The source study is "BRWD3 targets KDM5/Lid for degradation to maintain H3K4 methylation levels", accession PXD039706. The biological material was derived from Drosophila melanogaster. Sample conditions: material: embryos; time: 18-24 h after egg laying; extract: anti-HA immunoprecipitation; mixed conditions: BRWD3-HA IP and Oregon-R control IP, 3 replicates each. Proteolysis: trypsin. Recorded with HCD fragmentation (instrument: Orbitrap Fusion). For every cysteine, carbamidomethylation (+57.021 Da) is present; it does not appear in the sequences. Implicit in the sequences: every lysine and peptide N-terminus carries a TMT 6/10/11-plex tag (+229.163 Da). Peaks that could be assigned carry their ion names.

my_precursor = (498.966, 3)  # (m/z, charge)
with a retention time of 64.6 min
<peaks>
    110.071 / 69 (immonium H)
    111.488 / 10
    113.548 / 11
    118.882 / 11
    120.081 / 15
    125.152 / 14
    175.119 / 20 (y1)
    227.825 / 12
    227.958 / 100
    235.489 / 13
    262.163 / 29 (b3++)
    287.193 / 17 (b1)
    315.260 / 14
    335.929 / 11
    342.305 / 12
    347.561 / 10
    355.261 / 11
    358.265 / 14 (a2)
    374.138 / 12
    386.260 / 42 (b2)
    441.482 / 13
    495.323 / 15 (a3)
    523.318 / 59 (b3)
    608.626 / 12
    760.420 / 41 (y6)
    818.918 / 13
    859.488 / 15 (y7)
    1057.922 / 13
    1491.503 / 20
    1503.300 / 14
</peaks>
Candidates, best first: {"GVHLVTEEILR": "99%"}
Modifications: only the fixed ones; Formula: C64[13C]4H116N17[15N]O19; Matched intensity: 48%; Precursor neutral mass: 1493.876 Da; Order not shown by the fragments: T6-L10